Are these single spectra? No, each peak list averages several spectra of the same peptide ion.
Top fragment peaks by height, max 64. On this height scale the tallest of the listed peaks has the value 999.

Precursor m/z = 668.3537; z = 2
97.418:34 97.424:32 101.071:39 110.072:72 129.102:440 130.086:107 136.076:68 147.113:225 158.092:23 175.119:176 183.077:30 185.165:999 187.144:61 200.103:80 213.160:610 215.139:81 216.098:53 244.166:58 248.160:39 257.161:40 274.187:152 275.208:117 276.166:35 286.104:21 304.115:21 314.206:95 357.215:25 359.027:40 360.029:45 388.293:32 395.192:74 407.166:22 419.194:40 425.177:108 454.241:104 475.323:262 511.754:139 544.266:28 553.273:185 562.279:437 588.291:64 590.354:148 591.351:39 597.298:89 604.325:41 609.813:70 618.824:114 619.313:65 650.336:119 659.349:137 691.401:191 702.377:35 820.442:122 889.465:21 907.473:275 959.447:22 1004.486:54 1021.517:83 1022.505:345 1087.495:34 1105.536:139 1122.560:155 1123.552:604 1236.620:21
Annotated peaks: {"y1-H2O+": 129.10, "y1-NH3+": 130.09, "y1+": 147.11, "a2+": 185.17, "internal-LT-CO": 187.14, "b2+": 213.16, "internal-LT": 215.14, "y2+": 275.21, "internal-TN[Deamidated]S-H2O": 286.10, "internal-TN[Deamidated]S": 304.12, "b3+": 314.21, "y3+": 388.29, "y8++": 454.24, "y4+": 475.32, "y9++": 511.75, "y10-H2O++": 553.27, "y10++": 562.28, "y5+": 590.35, "y5+ isotope": 591.35, "y11-H2O++": 609.81, "y11++": 618.82, "precursor-H2O++": 659.35, "y6+": 691.40, "y7+": 820.44, "y8-H2O+": 889.47, "y8+": 907.47, "y9-H2O+": 1004.49, "y9+": 1022.51, "y10-H2O+": 1105.54, "y10+": 1123.55, "y11+": 1236.62}
Sequence: VLTN[Deamidated]SETN[Deamidated]SIKK
Estimated confidence: 99%
Molecular formula: C56H98N14O23; Calculated mass: 1334.6929 Da; Cleavages seen: 11 of 11; Protein match: Uncharacterized protein YjbD (yjbD, P32685); Position in protein: 33-44; Taxon: Escherichia coli; Stretches of unproven order: none

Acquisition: This one is from Escherichia coli. The fragments were produced by HCD.